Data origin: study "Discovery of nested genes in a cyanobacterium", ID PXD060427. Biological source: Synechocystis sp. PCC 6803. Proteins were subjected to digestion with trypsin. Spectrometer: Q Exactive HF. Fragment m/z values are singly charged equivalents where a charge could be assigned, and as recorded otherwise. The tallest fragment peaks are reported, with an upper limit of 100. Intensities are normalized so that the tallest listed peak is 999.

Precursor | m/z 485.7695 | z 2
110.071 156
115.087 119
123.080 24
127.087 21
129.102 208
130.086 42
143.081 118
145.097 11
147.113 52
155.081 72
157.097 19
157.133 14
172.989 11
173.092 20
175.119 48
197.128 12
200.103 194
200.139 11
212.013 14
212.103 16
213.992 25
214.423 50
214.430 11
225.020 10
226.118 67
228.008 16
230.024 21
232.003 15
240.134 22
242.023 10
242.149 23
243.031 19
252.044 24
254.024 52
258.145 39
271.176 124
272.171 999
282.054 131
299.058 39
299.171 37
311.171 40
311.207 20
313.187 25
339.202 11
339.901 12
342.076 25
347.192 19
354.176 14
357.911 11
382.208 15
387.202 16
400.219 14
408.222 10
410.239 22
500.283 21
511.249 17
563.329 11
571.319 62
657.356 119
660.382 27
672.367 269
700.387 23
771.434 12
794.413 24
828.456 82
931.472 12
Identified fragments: 175.119 (y1), 272.171 (y2), 387.202 (y3), 500.283 (y4), 571.319 (y5), 672.367 (y6), 771.434 (y7), 828.456 (y8), 143.081 (b2), 200.103 (b3), 299.171 (b4), 400.219 (b5), 382.208 (b5-H2O), 115.087 (a2), 271.176 (a4), 129.102 (int(GV-CO)), 145.097 (int(TA-CO)), 155.081 (int(TA-H2O)), 157.097 (int(GV)), 173.092 (int(TA)), 240.134 (int(GVT-H2O)), 258.145 (int(GVT))
Suggested sequence: AAGVTALDPR (99%)
Mods: none | Chemical formula: C41H71N13O14 | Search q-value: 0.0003 | From protein: Phosphoribulokinase (prk, P37101) | Position in protein: 55-64 | Species: Synechocystis sp. | Residues whose order the peaks leave open: none